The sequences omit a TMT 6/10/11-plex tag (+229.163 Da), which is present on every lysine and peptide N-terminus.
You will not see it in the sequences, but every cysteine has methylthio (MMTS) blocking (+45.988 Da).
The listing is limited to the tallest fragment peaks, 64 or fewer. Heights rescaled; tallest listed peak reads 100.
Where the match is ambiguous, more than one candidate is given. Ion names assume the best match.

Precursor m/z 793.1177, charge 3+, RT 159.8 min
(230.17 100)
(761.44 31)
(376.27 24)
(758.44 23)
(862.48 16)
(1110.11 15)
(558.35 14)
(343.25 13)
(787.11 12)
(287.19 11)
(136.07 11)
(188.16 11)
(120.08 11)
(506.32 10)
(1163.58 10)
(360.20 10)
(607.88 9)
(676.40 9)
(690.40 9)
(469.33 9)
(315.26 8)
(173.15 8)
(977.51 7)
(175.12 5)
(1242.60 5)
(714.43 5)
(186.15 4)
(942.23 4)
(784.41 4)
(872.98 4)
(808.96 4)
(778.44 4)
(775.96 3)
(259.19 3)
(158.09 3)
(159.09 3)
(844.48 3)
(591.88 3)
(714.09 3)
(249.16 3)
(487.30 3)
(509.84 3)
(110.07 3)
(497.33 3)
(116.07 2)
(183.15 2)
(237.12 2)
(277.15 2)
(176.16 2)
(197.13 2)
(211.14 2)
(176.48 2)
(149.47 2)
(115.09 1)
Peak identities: {"y1": 376.27, "y4": 690.40, "y5": 761.44, "y6": 862.48, "y7": 977.51, "y8": 1163.58, "b1": 287.19, "b3": 497.33, "b6 2+": 558.35, "b7 2+": 607.88, "b9 2+": 758.44, "b10 2+": 808.96, "b11 2+": 844.48, "b12 2+": 872.98, "y2-H2O": 487.30, "a1": 259.19, "a3": 469.33, "parent-H2O 3+": 787.11, "int PI-CO": 183.15, "int PI": 211.14, "imm. F": 120.08, "imm. W": 159.09, "whole tag": 230.17}
Interpretation: GPIKFNVWDTAGQEK
Confidence: 99%
Calculated monoisotopic mass: 2376.3410 Da; Share of listed intensity explained: 66%; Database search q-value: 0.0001; Neutral mass: 2376.331 Da; Residues whose order the peaks leave open: P2-I3, K4-N6, Q13-E14

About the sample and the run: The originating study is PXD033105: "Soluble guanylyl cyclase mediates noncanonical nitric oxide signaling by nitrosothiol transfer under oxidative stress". The study covers Mus musculus and Rattus norvegicus. Proteins were cut into peptides with trypsin. Spectra were acquired on Q Exactive HF.